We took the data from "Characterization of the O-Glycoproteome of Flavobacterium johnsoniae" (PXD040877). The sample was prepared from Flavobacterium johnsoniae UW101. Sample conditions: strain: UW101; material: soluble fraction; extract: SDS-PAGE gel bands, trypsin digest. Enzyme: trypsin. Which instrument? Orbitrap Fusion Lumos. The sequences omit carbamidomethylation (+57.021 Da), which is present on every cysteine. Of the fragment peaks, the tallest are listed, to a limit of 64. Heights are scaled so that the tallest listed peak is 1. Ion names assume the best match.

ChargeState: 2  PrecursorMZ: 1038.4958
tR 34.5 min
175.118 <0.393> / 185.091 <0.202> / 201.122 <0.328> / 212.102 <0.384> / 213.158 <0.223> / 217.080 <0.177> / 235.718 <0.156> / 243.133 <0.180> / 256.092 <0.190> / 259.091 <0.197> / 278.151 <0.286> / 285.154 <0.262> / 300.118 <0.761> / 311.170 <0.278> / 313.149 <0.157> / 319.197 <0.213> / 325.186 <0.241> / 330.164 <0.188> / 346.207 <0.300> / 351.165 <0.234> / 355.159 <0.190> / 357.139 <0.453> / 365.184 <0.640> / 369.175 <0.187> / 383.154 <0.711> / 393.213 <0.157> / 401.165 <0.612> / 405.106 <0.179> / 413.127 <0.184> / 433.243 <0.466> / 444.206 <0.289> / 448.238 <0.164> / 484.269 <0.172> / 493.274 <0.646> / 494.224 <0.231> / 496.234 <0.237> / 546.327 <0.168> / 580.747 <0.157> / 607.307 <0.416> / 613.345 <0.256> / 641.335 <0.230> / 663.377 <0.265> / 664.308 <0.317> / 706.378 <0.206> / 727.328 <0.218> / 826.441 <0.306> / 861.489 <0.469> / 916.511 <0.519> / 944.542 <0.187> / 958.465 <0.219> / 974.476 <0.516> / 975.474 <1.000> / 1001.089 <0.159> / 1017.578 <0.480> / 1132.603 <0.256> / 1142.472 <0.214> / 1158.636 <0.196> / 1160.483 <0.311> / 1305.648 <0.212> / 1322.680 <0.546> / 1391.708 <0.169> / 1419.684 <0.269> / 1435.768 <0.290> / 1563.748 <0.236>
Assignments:
b3	300.118
b4-H2O	383.154
y3	365.184
b4	401.165
y8	916.511
y5	607.307
b10	1160.483
y2	278.151
int. NPI	325.186
b5-H2O	496.234
y4	494.224
b10-H2O	1142.472
y6	706.378
b2	185.091
y10	1158.636
int. DTL	330.164
int. CDE	405.106
b10²⁺	580.747
Putative IDs:
* (+26)-TGDTLCDEKNPIVLESMK 0.90
Mods: an acetaldehyde adduct on the N-terminus
Calculated mass: 2074.9915 Da
Error: -7.0 ppm
Cleavages seen: 10 of 17
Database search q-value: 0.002
Species: Flavobacterium johnsoniae
Observed mass: 2074.977 Da
Stretches of unproven order: T1-G2, L5-E8, K9-N10, P11-I12, M17-K18